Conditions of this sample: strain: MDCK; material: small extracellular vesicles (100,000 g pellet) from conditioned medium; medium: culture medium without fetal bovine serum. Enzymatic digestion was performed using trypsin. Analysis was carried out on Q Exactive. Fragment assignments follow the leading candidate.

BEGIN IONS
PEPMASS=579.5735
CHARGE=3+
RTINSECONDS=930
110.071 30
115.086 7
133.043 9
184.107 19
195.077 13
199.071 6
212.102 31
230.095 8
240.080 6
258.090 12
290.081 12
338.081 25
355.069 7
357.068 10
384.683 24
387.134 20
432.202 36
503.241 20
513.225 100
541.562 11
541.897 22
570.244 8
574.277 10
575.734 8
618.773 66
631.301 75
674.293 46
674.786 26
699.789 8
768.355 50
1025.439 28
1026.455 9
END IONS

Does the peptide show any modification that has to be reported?
Yes. Modification list: carbamidomethylation on C3, carbamidomethylation on C8 and carbamidomethylation on C14.

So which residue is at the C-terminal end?
It is arginine (R).

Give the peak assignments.
y(3) +PC(cam)R = 432.20; y(4) +A = 503.24; y(5) +A = 574.28; y(6) +G = 631.30; y(7) +H = 768.36; y(7)++ = 384.68; y(9) +PC(cam) = 1025.44; y(9)++ = 513.23; y(10)++ +N = 570.24; y(11)++ +P = 618.77; y(14)+++ +PC(cam)E = 541.56; b(2) +NP = 212.10; y(12)-H2O++ = 674.29; y(12)-NH3++ = 674.79; b(2)-NH3 = 195.08; a(2) = 184.11; int(PC(cam)-CO) = 230.10; int(PC(cam)) = 258.09; int(C(cam)E) = 290.08; int(PC(cam)E) = 387.13; H immonium = 110.07; C(cam) immonium = 133.04

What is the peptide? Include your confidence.
NPC(cam)EPNPC(cam)HGAAPC(cam)R
P(correct): 0.99
Close rivals: none